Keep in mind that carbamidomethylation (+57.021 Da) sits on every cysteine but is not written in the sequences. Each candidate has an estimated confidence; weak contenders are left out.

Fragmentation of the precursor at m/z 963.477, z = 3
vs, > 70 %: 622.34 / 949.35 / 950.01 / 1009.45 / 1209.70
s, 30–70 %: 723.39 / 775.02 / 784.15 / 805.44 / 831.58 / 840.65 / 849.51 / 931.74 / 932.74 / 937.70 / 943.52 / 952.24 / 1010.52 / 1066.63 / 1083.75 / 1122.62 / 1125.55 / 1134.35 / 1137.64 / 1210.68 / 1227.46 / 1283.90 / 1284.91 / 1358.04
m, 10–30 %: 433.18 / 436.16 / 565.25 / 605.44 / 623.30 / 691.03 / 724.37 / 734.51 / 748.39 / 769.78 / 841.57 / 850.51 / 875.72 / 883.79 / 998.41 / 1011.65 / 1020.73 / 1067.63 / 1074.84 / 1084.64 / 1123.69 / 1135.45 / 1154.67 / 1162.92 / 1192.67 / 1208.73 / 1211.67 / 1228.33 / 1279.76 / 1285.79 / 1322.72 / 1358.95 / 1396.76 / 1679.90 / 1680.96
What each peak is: y3 +NFR = 436.16 | y4 +E = 565.25 | y5 +G = 622.34 | y6 +T = 723.39 | y8 +DK[Carbamyl] = 1009.45 | y9 +I = 1122.62 | y10 +S = 1209.70 | y11 +I = 1322.72 | y18²⁺ = 1020.73 | b7 = 849.51 | b13²⁺ = 734.51 | b14²⁺ +V = 784.15 | b15 +I = 1679.90 | b15²⁺ = 840.65 | b16²⁺ +S = 883.79 | b18²⁺ +ID = 998.41 | b19²⁺ +K[Carbamyl] = 1083.75 | b20²⁺ +T = 1134.35 | b21²⁺ +G = 1162.92 | b22²⁺ +E = 1227.46 | b24²⁺ +NF = 1358.04 | y10-NH3 = 1192.67 | b15-H2O²⁺ or b7-H2O = 831.58 | y5 isotope = 623.30 | y6 isotope = 724.37 | b7 isotope = 850.51 | y8 isotope = 1010.52 | y9 isotope = 1123.69 | y10 isotope = 1210.68 | b15 isotope = 1680.96
Sequence: VRTDITYPAGFMDVISIDK[Carbamyl]TGENFR
P(correct): 90%
Mods: carbamylation on K19
Explained intensity: 50%
Cleavages seen: 12 of 24
Protein match: Small ribosomal subunit protein eS4, X isoform (RPS4X, P62701)
Neutral mass: 2887.409 Da

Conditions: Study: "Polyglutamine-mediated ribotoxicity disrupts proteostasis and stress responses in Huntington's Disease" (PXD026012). Species listed for the study: Homo sapiens and Mus musculus. The study asks how polyglutamine-expanded huntingtin disrupts translation, leading to ribosome pausing, collisions and eIF5A depletion in Huntington's disease models. Proteomics was done on isolated polysomes, including RNase-digested polysomes, and on detergent-resistant aggregate fractions from HD mouse brain and cultured cells. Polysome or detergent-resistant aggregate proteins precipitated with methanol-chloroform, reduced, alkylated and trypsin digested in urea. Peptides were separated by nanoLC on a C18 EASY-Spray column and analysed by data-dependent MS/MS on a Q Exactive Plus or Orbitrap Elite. Proteolysis was carried out with trypsin. Fragment m/z values are accurate only to about 0.5.